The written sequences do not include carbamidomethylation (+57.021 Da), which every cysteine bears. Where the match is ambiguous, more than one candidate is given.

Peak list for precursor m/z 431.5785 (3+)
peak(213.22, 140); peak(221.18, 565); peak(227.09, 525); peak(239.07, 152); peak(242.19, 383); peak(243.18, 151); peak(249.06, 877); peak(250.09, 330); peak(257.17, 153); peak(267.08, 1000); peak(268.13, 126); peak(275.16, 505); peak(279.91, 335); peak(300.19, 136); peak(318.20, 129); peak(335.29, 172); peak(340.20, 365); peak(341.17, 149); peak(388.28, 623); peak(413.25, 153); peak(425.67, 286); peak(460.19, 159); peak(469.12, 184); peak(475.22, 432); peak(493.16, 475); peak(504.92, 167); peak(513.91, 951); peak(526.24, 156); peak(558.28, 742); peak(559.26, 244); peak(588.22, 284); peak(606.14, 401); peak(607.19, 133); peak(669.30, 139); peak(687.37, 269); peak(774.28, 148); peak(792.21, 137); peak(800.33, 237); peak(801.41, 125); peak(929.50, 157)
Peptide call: EHPELEGIIKK (0.99)
Mods: none
Chemical formula: C58H97N15O18
Calculated monoisotopic mass: 1291.7136 Da
Precursor mass error: +0.1 ppm
Organism: Bacillus subtilis
Matched peaks:
- a2, 239.07
- b2-H2O, 249.06
- y2-H2O, 257.17
- b2, 267.08
- y2, 275.16
- y5²⁺, 279.91
- y6-H2O²⁺, 335.29
- y3, 388.28
- precursor-H2O³⁺, 425.67
- b4, 493.16
- y9-H2O²⁺, 504.92
- y9²⁺, 513.91
- y5, 558.28
- y5 isotope, 559.26
- b5-H2O, 588.22
- b5, 606.14
- b5 isotope, 607.19
- y6, 687.37
- b7-H2O, 774.28
- b7, 792.21
- y7, 800.33
- y7 isotope, 801.41
- y8, 929.50

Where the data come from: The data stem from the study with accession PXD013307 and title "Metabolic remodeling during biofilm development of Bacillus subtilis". Organism of origin: Bacillus subtilis subsp. subtilis NCIB 3610 = ATCC 6051 = DSM 10. Sample conditions: strain: NCIB 3610; material: pellicle biofilm cells; time: 28 h. Proteolytic enzyme: trypsin. Tandem mass spectra were obtained by HCD. The fragment scans are low resolution (about ±0.5 m/z).